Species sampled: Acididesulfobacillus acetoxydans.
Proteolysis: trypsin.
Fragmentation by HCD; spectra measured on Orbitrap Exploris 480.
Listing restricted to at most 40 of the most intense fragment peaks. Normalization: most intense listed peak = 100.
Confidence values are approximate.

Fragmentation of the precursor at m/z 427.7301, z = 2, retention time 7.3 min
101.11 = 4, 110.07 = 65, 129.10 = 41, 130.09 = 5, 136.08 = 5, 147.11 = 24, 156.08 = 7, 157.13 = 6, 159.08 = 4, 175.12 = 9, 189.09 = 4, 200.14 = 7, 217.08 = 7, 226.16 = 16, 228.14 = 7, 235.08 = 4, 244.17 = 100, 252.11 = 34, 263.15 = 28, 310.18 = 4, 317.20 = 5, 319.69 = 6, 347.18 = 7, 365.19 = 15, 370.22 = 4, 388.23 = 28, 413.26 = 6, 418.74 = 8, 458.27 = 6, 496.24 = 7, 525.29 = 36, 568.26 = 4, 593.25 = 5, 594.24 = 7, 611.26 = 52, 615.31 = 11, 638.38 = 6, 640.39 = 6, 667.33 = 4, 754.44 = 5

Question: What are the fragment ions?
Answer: [(110.07, "imm H"), (525.29, "y5"), (388.23, "y4"), (263.15, "y5^2"), (175.12, "y1"), (217.08, "b2"), (638.38, "y6"), (319.69, "y6^2"), (317.20, "y3"), (189.09, "a2"), (370.22, "y7^2")]

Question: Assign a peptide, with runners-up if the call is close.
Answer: DTIHAAAR [0.99]